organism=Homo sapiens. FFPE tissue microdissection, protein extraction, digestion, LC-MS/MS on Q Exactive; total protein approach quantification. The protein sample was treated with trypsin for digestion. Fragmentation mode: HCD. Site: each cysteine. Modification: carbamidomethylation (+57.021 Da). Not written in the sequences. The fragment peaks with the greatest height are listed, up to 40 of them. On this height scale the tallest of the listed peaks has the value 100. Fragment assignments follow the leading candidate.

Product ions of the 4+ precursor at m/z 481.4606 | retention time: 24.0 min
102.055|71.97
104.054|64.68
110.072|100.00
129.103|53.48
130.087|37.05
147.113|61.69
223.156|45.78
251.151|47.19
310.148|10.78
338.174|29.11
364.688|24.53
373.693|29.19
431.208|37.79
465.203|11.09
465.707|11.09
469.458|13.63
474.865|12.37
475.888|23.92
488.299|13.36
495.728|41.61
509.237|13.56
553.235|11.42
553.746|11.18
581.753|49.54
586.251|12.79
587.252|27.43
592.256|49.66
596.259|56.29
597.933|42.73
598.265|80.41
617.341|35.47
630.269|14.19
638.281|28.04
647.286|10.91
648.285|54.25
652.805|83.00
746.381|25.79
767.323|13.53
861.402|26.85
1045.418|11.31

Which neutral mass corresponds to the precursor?
(m/z − 1.00728) × 4 = 1921.813 Da.

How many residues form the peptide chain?
A total of 16 residues.

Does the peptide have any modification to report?
Yes - deamidation on N8.

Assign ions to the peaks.
598.265 -> y15 3+ isotope | 102.055 -> Imm-E | 104.054 -> Imm-M | 147.113 -> y1 | 129.103 -> y1-H2O | 581.753 -> y10 2+ | 597.933 -> y15 3+ | 495.728 -> y8 2+ | 431.208 -> y7 2+ | 130.087 -> y1-NH3 | 617.341 -> y5 | 373.693 -> y6 2+ | 861.402 -> y7 | 746.381 -> y6 | 364.688 -> y6-H2O 2+ | 630.269 -> y11-NH3 2+ | 488.299 -> y4 | 553.235 -> y9 2+ | 647.286 -> b5

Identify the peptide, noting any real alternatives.
#1 MERETNGN[Deamidated]EDEEGRQK | highly likely, 90%
#2 MERETN[Deamidated]GNEDEEGRQK | less likely, 10%
The peaks do not settle the modification site.

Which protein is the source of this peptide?
Probable ATP-dependent RNA helicase DDX23 (DDX23, Q9BUQ8), residues 221 to 236.

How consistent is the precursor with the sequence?
The calculated m/z equals 481.4591; accordingly, the error equals +3.2 ppm.

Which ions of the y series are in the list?
y1, y4, y5, y6, y7, y8, y9, y10 and y15.